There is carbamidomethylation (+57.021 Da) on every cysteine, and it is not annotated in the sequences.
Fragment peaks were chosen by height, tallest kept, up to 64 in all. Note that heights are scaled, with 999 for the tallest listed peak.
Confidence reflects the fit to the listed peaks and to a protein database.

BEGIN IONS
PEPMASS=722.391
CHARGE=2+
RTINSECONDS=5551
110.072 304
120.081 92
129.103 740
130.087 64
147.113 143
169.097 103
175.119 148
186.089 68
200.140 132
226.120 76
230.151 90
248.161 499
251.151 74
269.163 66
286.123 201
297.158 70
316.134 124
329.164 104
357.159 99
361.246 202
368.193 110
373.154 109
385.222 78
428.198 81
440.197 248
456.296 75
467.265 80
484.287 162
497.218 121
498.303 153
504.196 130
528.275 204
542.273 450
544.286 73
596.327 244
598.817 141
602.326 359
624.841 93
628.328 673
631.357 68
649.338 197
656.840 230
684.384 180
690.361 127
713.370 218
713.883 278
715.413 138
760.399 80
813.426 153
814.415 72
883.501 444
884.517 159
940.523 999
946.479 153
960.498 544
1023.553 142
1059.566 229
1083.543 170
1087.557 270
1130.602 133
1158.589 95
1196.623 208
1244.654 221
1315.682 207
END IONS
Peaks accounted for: 147.11 = y1 +K, 248.16 = y2 +T, 361.25 = y3 +I, 498.30 = y4 +H, 684.38 = y5 +W, 813.43 = y6 +E, 960.50 = y7 +F, 1059.57 = y8 +V, 1130.60 = y9 +A, 1244.65 = y10 +N, 1315.68 = y11 +A, 200.14 = b2 +KA, 385.22 = b4 +NA, 484.29 = b5 +V, 631.36 = b6 +F, 760.40 = b7 +E, 946.48 = b8 +W, 1083.54 = b9 +H, 542.27 = b9^2, 1196.62 = b10 +I, 598.82 = b10^2, 649.34 = b11^2 +T, 129.10 = y1-18, 130.09 = y1-17, 230.15 = y2-18, 297.16 = b3-17, 368.19 = b4-17, 467.27 = b5-17, 456.30 = a5, 713.88 = precursor-17^2, 186.09 = internal AN, 251.15 = internal HI, 110.07 = Imm-H, 120.08 = Imm-F
Interpretation: KANAVFEWHITK (firm)
Chemical formula: C68H102N18O17
Calculated monoisotopic mass: 1442.7670 Da
Cleavages seen: 11 of 11
Source protein: Peroxisomal multifunctional enzyme type 2 (Hsd17b4, P51660)
Protein positions: 644-655
Taxon: Mus musculus
Probably co-isolated: MGPAM(ox)GPALGAGIER [z=2] - 175.12 = y1, 286.12 = b3, 357.16 = b4, 504.20 = b5, 602.33 = y6, 715.41 = y7, 883.50 = y9, 940.52 = y10, 1087.56 = y11, 1158.59 = y12

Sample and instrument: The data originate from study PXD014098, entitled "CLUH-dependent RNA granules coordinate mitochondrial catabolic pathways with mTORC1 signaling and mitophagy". Taxonomy: Mus musculus. The sample: material: primary hepatocytes; genotype: liver-specific Cluh knockout. Protein digestion was performed with trypsin. Instrument: Q Exactive, HCD.